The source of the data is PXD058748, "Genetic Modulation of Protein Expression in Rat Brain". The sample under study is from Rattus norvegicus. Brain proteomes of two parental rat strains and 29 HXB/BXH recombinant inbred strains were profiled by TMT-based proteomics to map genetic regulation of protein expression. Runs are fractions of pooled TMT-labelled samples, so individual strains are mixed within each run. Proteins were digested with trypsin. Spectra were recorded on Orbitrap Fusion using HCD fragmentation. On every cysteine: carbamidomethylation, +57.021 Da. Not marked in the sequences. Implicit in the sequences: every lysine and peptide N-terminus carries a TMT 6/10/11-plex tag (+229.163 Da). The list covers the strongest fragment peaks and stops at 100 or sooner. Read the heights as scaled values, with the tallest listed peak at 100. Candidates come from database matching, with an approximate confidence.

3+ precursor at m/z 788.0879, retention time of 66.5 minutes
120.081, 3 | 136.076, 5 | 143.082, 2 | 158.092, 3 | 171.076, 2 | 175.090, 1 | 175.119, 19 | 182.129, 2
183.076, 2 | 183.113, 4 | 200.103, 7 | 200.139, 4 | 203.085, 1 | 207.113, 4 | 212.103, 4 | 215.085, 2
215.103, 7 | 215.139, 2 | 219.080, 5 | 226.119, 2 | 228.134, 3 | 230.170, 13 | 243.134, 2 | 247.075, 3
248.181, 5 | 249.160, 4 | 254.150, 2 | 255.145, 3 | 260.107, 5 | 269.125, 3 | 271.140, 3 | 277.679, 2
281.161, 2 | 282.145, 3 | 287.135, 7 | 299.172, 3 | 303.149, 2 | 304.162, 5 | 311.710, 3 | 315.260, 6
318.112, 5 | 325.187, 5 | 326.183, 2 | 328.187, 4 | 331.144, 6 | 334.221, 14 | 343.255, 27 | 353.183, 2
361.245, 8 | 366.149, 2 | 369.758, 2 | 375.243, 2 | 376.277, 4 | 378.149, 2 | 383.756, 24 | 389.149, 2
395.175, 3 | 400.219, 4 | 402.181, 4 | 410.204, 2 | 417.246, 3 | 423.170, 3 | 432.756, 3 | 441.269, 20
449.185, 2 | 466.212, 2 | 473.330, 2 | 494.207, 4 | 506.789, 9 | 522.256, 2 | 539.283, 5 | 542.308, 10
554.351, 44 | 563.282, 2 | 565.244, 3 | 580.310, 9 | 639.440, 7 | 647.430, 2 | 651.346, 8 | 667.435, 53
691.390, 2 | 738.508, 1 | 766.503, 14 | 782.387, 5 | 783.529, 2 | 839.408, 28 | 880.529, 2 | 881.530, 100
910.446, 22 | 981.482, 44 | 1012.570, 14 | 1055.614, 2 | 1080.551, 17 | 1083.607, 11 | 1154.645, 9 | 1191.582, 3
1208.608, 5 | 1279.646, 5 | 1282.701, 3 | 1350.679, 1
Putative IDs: {"LPNLVDMAAQVAAGMAYIER": "99%"}
Calculated monoisotopic mass: 2361.2388 Da
Error: +1.3 ppm
Share of listed intensity explained: 78%
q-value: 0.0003
Neutral mass: 2361.242 Da
Residues the ladder does not order: P2-N3
Peak assignments:
| m/z | ion |
|---|---|
| 175.119 | y1 |
| 304.162 | y2 |
| 417.246 | y3 |
| 580.310 | y4 |
| 651.346 | y5 |
| 782.387 | y6 |
| 839.408 | y7 |
| 910.446 | y8 |
| 981.482 | y9 |
| 1080.551 | y10 |
| 1208.608 | y11 |
| 1279.646 | y12 |
| 1350.679 | y13 |
| 343.255 | b1 |
| 554.351 | b3 |
| 667.435 | b4 |
| 766.503 | b5 |
| 881.530 | b6 |
| 1012.570 | b7 |
| 1083.607 | b8 |
| 1154.645 | b9 |
| 1282.701 | b10 |
| 158.092 | y1-NH3 |
| 287.135 | y2-NH3 |
| 400.219 | y3-NH3 |
| 563.282 | y4-NH3 |
| 282.145 | y4-NH3^2 |
| 1191.582 | y11-NH3 |
| 315.260 | a1 |
| 639.440 | a4 |
| 738.508 | a5 |
| 1055.614 | a8 |
| 143.082 | internal AA |
| 175.090 | internal MA-CO |
| 200.103 | internal AQ |
| 200.139 | internal NL-CO |
| 203.085 | internal MA |
| 212.103 | internal PN |
| 215.103 | internal VD |
| 215.139 | internal IE-CO |
| 219.080 | internal DM-CO |
| 228.134 | internal NL |
| 243.134 | internal IE |
| 247.075 | internal DM |
| 260.107 | internal AGM |
| 271.140 | internal AAQ |
| 299.172 | internal AQV |
| 318.112 | internal DMA |
| 325.187 | internal PNL |
| 328.187 | internal LVD |
| 331.144 | internal AAGM |
| 366.149 | internal MAY |
| 389.149 | internal DMAA |
| 402.181 | internal MAAQ |
| 423.170 | internal GMAY |
| 539.283 | internal PNLVD |
| 136.076 | Y immonium |
| 230.170 | tag ion |